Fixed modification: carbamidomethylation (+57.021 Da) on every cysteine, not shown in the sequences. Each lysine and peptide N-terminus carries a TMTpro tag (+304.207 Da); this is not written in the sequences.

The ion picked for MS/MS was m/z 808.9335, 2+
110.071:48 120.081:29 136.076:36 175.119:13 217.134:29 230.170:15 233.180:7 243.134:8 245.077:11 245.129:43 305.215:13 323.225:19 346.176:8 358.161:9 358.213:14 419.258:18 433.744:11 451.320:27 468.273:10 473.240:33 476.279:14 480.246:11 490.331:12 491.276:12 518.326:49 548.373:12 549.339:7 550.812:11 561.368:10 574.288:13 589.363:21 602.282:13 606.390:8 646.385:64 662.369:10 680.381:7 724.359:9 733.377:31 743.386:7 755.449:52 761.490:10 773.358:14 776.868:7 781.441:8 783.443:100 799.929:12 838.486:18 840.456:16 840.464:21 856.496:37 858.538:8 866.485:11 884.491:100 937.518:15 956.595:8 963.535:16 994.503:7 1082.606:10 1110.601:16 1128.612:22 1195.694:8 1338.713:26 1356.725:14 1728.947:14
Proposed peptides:
1) GNLGHTPFLDEL (prob. 98%)
Theoretical neutral mass: 1615.8531 Da
Mass error: -0.4 ppm
Share of listed intensity explained: 65%
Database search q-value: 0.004
From protein: Cytochrome b-c1 complex subunit 2, mitochondrial (Uqcrc2, P32551)
Precursor neutral mass: 1615.852 Da
Matched peaks: imm(H) = 110.071; imm(F) = 120.081; int(PF-CO) = 217.134; y2-H2O = 243.134; int(DE) = 245.077; int(PF) = 245.129; whole tag = 305.215; int(TPF) = 346.176; y3-H2O = 358.161; int(PFL) = 358.213; b6-H2O 2+ = 433.744; int(PFLD) = 473.240; b2 = 476.279; b7 2+ = 491.276; a3 = 561.368; b3 = 589.363; int(PFLDE) = 602.282; b4 = 646.385; y6 = 733.377; b11 2+ = 743.386; a5 = 755.449; b5 = 783.443; precursor-H2O 2+ = 799.929; a6 = 856.496; b6-H2O = 866.485; b6 = 884.491; b7-H2O = 963.535; b8-H2O = 1110.601; b8 = 1128.612; b10-H2O = 1338.713; b10 = 1356.725

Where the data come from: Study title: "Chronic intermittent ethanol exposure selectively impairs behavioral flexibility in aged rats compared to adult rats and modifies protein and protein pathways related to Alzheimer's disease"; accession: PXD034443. The analysed material came from Rattus norvegicus. Conditions of this sample: material: hippocampus; time: young adult (8 weeks old at start); tmt mix: ethanol gavage and water gavage rats; fraction: 21. Digestion enzyme: trypsin. The measurements were made on Q Exactive HF.